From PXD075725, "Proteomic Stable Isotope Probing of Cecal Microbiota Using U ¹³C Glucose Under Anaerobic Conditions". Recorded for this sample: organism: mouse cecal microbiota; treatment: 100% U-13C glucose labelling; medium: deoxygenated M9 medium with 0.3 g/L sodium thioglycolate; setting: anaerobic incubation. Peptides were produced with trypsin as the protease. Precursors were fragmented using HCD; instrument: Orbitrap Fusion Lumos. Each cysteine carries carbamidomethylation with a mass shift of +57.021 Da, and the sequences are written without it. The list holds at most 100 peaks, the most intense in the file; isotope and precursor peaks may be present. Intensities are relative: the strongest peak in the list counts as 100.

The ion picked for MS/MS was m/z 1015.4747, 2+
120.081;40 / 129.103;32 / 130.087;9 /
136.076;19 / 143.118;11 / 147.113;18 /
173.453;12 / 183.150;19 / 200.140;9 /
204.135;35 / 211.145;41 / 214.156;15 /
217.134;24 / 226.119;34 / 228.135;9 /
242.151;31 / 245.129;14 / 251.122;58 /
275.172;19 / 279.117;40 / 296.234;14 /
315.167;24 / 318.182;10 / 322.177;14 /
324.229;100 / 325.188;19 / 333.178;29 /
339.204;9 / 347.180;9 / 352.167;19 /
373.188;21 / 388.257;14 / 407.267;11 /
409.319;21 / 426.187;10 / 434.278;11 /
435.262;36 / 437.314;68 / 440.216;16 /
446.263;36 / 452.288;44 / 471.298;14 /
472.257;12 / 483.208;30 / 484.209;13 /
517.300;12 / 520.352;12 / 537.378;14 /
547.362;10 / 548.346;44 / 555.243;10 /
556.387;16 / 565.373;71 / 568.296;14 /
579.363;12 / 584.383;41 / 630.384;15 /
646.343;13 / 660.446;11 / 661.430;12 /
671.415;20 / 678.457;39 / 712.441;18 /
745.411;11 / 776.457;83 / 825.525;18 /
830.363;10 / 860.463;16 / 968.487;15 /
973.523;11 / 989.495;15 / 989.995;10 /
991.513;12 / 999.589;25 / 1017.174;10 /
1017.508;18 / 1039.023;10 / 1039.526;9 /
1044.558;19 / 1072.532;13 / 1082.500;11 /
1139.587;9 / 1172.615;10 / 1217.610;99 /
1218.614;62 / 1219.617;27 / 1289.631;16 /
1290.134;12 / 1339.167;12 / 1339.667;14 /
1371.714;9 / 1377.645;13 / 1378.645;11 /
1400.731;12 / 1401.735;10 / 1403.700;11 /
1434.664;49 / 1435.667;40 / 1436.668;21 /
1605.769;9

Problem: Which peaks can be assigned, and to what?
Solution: {"1217.610": "y11+", "1218.614": "y11+ M+1", "251.122": "a2+", "1434.664": "y13+", "120.081": "imm(F)", "279.117": "b2+", "1435.667": "y13+ M+1", "129.103": "y1-H2O+", "242.151": "IGA internal", "483.208": "b4+", "1219.617": "y11+ M+2", "1436.668": "y13+ M+2", "275.172": "y3+", "352.167": "FFG internal", "147.113": "y1+", "388.257": "y4+", "484.209": "b4+ M+1", "646.343": "y6+", "1377.645": "y12+", "517.300": "y5+", "991.513": "y9+", "1378.645": "y12+ M+1", "318.182": "FGI internal", "426.187": "b3+", "200.140": "y2-H2O+", "130.087": "y1-NH3+", "228.135": "GIG internal"}

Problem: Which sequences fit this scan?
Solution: MFFGIGCPEMTLEEIGAK (near certain, 99%)